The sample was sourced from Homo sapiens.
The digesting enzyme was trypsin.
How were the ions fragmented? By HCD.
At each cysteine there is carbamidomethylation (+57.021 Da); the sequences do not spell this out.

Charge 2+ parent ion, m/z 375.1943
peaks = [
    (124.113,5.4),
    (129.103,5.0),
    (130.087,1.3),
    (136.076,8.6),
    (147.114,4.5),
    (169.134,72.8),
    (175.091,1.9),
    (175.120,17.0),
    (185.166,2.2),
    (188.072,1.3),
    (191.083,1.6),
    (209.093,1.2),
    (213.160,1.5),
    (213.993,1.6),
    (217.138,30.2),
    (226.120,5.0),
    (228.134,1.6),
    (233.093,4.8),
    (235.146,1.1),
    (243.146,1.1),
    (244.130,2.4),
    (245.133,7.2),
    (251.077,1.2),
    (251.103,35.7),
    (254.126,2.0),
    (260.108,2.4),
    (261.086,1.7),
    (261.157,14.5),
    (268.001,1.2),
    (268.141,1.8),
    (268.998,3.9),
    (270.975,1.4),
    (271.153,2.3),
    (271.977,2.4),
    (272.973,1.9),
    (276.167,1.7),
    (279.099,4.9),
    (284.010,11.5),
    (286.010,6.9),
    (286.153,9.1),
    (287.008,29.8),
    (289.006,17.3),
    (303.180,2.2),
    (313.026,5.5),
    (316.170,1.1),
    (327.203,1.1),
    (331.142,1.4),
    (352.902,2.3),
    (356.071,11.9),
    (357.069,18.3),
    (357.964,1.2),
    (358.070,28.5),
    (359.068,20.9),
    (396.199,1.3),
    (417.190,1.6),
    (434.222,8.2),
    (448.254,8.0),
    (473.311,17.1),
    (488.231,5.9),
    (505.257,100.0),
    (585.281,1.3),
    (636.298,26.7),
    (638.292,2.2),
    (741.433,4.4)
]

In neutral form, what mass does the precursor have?
748.374 Da, which is the difference m/z − 1.00728 multiplied by 2.

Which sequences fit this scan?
{"LMAMQR": "confident"}

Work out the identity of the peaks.
175.120 [y(1) +R]; 303.180 [y(2) +Q]; 434.222 [y(3) +M]; 505.257 [y(4) +A]; 636.298 [y(5) +M]; 245.133 [b(2) +LM]; 316.170 [b(3) +A]; 286.153 [y(2)-NH3]; 417.190 [y(3)-NH3]; 488.231 [y(4)-NH3]; 217.138 [a(2)]; 331.142 [internal AMQ]

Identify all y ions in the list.
y1, y2, y3, y4 and y5.

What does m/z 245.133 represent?
What appears at m/z 245.133 is b(2), namely the first 2 residues (LM), charge 1+.

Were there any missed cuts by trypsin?
Zero.